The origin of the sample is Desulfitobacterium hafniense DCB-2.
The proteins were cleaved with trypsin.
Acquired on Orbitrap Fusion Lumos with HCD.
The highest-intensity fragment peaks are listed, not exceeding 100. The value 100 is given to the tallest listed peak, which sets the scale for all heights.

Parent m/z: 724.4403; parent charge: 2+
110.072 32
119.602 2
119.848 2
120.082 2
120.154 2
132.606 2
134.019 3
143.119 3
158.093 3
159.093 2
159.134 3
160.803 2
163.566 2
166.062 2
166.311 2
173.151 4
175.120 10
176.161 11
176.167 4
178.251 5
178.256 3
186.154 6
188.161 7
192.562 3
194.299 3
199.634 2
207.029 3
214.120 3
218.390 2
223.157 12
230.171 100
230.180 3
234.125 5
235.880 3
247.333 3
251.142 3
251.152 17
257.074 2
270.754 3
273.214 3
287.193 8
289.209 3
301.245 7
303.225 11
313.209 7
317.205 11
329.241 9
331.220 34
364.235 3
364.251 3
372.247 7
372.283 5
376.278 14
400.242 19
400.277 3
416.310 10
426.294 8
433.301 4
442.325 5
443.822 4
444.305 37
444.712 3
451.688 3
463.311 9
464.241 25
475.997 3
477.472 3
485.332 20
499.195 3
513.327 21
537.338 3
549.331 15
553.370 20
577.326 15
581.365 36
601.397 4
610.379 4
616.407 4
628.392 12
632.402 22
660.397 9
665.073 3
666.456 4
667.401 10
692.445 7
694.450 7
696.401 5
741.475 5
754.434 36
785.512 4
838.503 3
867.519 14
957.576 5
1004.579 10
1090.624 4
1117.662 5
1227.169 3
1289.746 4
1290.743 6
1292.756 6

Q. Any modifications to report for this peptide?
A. Yes, report a TMT 6/10/11-plex tag on the N-terminus and a TMT 6/10/11-plex tag on K9.

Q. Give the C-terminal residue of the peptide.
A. Lysine [K].

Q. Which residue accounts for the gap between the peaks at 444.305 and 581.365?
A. The residue mass of histidine (H) is 137.059, which matches the gap of 137.060.

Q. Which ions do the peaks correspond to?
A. y1 at 376.278, y2 at 463.311, y3 at 610.379, y4 at 667.401, y5 at 754.434, y6 at 867.519, y7 at 1004.579, y8 at 1117.662, b1 at 331.220, b2 at 444.305, b3 at 581.365, b4 at 694.450, b6 at 838.503, b2-H2O at 426.294, a1 at 303.225, a2 at 416.310, a3 at 553.370, a4 at 666.456, internal LHI at 364.235, H immonium at 110.072, F immonium at 120.082, tag ion at 230.171

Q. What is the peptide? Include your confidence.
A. (+229.16)-TLHISGFSK(+229.16), 0.99

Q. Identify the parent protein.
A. Aminotransferase (Dhaf_2403, B8FTJ7), residues 226 to 234.

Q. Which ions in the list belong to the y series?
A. y1, y2, y3, y4, y5, y6, y7 and y8.

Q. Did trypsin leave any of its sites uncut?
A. None present.